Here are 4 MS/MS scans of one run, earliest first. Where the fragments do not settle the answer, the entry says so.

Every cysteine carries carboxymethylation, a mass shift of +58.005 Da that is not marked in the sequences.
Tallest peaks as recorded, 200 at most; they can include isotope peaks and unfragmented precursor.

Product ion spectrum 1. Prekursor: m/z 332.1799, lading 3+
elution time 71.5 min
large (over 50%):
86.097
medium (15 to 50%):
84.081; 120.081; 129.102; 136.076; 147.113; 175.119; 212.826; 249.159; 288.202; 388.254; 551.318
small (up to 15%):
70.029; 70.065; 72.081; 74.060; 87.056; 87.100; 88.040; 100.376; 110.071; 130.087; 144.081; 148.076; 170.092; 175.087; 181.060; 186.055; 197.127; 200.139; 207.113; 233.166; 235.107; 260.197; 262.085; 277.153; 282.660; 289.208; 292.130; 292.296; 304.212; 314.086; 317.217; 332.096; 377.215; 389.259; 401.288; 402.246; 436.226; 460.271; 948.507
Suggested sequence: unidentified

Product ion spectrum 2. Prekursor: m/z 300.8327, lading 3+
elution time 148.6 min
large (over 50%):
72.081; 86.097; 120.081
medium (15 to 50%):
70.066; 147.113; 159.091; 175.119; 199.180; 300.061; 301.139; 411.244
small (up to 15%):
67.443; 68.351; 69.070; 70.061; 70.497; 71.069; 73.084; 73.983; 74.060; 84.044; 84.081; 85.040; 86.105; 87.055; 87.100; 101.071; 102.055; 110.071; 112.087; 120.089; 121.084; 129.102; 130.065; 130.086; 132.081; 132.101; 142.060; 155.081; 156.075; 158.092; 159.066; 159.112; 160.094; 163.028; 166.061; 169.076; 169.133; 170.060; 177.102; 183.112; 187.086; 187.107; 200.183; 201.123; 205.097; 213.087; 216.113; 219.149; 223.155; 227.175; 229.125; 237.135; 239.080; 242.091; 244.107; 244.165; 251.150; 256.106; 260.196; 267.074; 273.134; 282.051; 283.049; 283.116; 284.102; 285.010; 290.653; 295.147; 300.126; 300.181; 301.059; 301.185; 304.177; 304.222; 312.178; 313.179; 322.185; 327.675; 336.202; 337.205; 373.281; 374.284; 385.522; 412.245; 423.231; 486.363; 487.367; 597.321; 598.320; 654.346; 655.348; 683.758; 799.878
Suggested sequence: VFGWVHR
Confidence: medium
Ions assigned: 175.119 y1, 312.178 y2, 411.244 y3, 597.321 y4, 654.346 y5, 327.675 y5²⁺, 158.092 y1-NH3, 295.147 y2-NH3, 290.653 y4-NH3²⁺, 219.149 a2, 177.102 int. FG-CO, 205.097 int. FG, 216.113 int. GW-CO, 237.135 int. VH, 244.107 int. GW, 72.081 imm V, 110.071 imm H, 112.087 imm R-NH3, 120.081 imm F, 159.091 imm W, 73.084 imm V+i, 121.084 imm F+i, 160.094 imm W+i, 313.179 y2+i, 412.245 y3+i, 598.320 y4+i, 655.348 y5+i

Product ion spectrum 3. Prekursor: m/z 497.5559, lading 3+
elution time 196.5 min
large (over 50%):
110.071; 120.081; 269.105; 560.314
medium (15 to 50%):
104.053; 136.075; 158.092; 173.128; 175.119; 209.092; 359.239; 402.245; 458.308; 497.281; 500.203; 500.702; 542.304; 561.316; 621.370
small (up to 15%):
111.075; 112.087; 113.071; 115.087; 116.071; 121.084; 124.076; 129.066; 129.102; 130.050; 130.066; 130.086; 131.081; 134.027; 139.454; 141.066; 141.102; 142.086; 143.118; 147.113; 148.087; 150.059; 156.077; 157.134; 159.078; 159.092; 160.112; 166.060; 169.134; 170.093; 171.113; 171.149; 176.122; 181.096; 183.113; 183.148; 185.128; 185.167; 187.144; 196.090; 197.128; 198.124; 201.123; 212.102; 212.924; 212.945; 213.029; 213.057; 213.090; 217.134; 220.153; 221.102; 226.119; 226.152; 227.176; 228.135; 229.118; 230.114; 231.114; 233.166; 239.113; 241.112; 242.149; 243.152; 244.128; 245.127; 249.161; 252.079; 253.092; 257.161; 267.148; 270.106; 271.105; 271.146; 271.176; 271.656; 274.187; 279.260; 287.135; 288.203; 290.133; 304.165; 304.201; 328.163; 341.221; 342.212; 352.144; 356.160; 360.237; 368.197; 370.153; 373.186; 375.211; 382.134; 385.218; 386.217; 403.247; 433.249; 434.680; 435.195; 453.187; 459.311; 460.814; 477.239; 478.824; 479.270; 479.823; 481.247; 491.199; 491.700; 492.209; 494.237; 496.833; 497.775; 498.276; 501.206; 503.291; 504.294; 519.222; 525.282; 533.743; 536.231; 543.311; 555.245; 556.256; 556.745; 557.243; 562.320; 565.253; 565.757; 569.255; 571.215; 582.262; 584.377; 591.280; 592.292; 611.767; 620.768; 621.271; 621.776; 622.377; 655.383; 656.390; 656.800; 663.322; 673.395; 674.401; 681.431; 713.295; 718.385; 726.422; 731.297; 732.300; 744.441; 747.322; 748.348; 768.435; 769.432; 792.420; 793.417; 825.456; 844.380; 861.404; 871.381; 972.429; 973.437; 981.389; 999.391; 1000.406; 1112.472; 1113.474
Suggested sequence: no reliable match

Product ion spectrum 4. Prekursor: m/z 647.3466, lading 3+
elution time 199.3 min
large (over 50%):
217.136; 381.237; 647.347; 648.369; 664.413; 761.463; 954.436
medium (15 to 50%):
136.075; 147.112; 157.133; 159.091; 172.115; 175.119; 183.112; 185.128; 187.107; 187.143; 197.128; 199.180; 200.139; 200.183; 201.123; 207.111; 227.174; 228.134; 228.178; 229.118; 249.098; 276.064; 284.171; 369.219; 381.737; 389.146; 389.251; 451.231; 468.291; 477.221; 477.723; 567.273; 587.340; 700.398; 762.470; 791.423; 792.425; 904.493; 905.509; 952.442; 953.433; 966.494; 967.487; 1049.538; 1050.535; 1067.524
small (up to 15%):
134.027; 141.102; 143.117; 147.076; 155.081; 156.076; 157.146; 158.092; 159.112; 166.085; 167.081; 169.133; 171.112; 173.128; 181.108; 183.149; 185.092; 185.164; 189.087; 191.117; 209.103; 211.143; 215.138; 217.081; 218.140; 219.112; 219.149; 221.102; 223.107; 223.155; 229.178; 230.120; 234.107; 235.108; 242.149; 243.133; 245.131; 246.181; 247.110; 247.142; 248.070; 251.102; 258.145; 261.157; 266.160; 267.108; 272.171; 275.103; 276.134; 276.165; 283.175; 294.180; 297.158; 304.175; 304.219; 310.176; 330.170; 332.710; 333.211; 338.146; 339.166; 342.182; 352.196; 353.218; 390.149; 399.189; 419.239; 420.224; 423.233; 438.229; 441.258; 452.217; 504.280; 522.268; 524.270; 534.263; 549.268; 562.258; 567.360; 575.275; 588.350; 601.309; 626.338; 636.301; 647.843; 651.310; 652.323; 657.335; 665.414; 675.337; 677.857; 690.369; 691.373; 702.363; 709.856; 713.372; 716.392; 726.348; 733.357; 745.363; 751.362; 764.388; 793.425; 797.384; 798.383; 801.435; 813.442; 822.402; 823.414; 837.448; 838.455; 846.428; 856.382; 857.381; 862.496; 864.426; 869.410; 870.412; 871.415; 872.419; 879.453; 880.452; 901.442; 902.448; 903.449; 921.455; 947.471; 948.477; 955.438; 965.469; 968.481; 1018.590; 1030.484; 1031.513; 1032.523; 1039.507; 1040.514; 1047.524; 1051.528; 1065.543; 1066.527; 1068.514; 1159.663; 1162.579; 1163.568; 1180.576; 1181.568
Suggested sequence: ALEHAFKLEHIM[Oxidation]DLTR
Confidence: medium
Ions assigned: 175.119 y1, 276.165 y2, 389.251 y3, 504.280 y4, 651.310 y5, 764.388 y6, 901.442 y7, 1030.484 y8, 185.128 b2, 451.231 b4, 522.268 b5, 158.092 y1-NH3, 700.398 y6-CH4SO, 966.494 y8-CH4SO, 709.856 b12-H2O²⁺, 157.133 a2, 423.233 a4, 902.448 y7+i, 903.449 y7+2i

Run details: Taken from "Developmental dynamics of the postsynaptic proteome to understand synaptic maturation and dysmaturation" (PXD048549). Species in the dataset: Callithrix jacchus and Mus musculus. The study tracks how the protein composition of the postsynaptic density changes during brain development in mice (2 to 12 weeks) and common marmosets (0 to 24 months) using label-free proteomics of purified postsynaptic density fractions. This dataset holds a single marmoset brain run, so it supports no within-dataset comparison. Enzyme: trypsin. Instrument = Q Exactive HF-X; fragmentation = HCD.